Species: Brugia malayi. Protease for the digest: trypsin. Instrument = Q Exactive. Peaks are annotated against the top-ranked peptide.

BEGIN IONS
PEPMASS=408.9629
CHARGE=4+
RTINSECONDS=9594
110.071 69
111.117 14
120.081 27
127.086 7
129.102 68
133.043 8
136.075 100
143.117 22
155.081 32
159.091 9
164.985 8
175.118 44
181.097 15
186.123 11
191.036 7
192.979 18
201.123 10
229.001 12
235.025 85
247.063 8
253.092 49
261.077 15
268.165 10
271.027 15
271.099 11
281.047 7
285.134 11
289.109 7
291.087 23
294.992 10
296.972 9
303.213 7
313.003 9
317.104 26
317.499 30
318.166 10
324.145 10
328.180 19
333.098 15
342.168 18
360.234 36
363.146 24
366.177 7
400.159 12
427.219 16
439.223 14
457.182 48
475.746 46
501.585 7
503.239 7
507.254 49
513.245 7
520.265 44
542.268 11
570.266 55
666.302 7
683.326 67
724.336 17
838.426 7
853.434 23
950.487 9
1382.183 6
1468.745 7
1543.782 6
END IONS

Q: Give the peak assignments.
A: 110.071: imm. H, 120.081: imm. F, 127.086: PG-28 internal, 133.043: imm. C(cam), 136.075: imm. Y, 143.117: a(2), 155.081: PG internal, 175.118: y(1), 186.123: GK internal, 253.092: HD internal, 268.165: IPG internal, 285.134: FH internal, 303.213: y(2), 317.499: y(8)^3+, 342.168: y(5)^2+, 360.234: y(3), 366.177: HDI internal, 400.159: FHD internal, 427.219: y(7)^2+, 439.223: y(11)^3+, 457.182: GFHD internal, 475.746: y(8)^2+, 503.239: y(4)-17, 507.254: y(13)^3+, 513.245: FHDI internal, 520.265: y(4), 542.268: a(5), 570.266: b(5), 666.302: y(5)-17, 683.326: y(5), 853.434: y(7), 950.487: y(8)

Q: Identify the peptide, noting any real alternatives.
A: IGFHDIPGIYC(cam)GKR
Match probability: 99%
Not ruled out: none

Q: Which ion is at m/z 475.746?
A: m/z 475.746 is due to y(8)^2+, that is, the last 8 residues (PGIYCGKR), charge 2+.

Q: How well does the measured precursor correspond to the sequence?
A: Calculation gives m/z 408.9633, hence an error of -1.1 ppm.

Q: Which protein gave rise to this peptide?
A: Papain family cysteine protease containing protein (A0A8L7T363), residues 23 to 36; number of other genes with the same peptide: 3.